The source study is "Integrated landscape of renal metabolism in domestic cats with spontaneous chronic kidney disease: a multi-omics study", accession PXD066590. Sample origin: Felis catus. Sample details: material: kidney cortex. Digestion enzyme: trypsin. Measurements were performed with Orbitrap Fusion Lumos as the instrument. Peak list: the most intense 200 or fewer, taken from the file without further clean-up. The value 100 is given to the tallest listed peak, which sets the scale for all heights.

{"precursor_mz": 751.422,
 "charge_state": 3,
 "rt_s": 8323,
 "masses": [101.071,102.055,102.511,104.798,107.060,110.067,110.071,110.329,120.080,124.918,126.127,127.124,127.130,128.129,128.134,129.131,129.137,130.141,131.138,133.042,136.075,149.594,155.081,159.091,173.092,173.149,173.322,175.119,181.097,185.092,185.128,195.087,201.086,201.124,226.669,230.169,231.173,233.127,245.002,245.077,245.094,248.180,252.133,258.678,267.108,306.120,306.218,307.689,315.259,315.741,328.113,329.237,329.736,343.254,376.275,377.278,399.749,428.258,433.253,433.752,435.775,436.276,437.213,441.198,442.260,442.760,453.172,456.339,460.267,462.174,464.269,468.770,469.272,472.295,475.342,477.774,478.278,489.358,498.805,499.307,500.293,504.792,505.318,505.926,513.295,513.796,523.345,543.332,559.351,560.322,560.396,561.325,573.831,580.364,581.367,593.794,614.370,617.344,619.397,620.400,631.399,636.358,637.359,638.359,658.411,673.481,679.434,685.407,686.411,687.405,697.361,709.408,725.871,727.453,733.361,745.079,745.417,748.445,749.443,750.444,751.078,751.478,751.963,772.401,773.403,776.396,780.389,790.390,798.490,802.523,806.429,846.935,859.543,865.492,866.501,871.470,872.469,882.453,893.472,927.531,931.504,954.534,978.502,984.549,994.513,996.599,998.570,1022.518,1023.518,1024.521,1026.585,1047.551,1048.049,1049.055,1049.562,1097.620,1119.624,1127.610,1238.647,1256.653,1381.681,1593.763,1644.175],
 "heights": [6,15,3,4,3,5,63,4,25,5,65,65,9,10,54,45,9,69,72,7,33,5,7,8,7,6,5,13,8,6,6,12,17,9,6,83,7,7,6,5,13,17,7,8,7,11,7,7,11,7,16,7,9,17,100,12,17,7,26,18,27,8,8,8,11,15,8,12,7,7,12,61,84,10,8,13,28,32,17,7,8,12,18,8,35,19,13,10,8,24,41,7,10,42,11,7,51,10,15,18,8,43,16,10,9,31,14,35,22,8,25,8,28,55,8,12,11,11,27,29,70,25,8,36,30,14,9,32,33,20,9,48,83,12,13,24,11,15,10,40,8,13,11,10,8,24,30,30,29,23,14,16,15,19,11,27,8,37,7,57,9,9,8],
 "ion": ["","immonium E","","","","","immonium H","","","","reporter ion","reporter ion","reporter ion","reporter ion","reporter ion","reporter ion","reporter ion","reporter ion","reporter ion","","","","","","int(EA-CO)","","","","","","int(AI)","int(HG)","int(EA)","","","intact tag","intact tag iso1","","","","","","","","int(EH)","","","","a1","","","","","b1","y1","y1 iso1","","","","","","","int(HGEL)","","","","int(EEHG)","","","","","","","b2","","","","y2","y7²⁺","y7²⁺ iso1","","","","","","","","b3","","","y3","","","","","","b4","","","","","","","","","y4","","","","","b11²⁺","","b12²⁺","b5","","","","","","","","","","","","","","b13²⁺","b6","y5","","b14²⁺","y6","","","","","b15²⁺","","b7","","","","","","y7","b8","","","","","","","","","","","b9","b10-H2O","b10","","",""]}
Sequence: [+229.1629]-LEAAIAEAEEHGELALK[+229.1629] 99%
Modifications: a TMT 6/10/11-plex tag on the N-terminus and a TMT 6/10/11-plex tag on K17
Elemental formula: C94[13C]8H168N22[15N]2O32
Bond coverage: 16 of 16
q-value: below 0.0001
Residues whose order the peaks leave open: none
Probable second peptide in the scan: [+229.1629]-ASATPDVPYPDDLVGFK[+229.1629]/3 at m/z 750.74, with y2 523.345, b4 560.322, y3 580.364, y4 679.434, b6 772.401, b7 871.470, y8 1119.624